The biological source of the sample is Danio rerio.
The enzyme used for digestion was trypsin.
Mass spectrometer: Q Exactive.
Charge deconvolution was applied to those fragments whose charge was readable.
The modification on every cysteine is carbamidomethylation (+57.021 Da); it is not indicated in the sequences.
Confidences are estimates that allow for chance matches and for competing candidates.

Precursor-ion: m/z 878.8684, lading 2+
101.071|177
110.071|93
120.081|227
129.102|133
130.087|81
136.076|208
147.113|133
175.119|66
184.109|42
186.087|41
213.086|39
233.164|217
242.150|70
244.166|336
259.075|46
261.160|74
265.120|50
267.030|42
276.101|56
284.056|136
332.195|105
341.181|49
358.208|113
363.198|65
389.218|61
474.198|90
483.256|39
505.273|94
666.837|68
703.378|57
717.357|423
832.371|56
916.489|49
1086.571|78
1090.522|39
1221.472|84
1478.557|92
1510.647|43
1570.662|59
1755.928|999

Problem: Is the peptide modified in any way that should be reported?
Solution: Yes, the peptide bears oxidation on M4.

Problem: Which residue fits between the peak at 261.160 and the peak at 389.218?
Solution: The peaks are 128.058 apart, matching glutamine (Q) with residue mass 128.059.

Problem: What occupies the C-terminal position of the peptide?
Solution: Residue: lysine (K).

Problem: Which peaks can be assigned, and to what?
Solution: 147.113 y(1)+, 244.166 y(2)+, 358.208 y(3)+, 505.273 y(4)+, 717.357 y(6)+, 832.371 y(7)+, 1221.472 y(10)+, 261.160 b(2)+, 389.218 b(3)+, 129.102 y(1)-H2O+, 130.087 y(1)-NH3+, 341.181 y(3)-NH3+, 1478.557 y(12)-H2O+, 233.164 a(2)+, 213.086 int DP, 242.150 int LQ, 276.101 int QM[+15.9949], 474.198 int PDFN, 101.071 imm Q, 120.081 imm F

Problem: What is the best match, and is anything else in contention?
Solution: FLQM[+15.9949]CNDDPDFNPK 99%

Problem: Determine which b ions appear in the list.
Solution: b2 and b3.